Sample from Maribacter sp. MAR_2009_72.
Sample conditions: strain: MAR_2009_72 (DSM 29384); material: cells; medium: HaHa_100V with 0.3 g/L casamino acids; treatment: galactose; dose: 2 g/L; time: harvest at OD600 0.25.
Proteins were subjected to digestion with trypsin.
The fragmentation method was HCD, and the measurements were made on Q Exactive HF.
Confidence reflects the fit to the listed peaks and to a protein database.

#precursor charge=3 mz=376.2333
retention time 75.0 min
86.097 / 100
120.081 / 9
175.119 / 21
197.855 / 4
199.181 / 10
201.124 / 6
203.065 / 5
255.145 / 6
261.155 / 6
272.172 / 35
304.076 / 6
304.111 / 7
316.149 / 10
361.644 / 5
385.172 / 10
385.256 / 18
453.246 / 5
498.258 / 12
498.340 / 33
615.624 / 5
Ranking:
1) SDIISILIPR - 99%
Modifications: none | Bond coverage: 6 of 9 | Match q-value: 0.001 | Protein: S-adenosylmethionine synthase (metK, A0A1H4JLI3)
Assigned peaks: immonium L/I = 86.097, y1+ = 175.119, int. IS = 201.124, b2+ = 203.065, y2-NH3+ = 255.145, y2+ = 272.172, b3+ = 316.149, y3+ = 385.256, b5-H2O+ = 498.258, y4+ = 498.340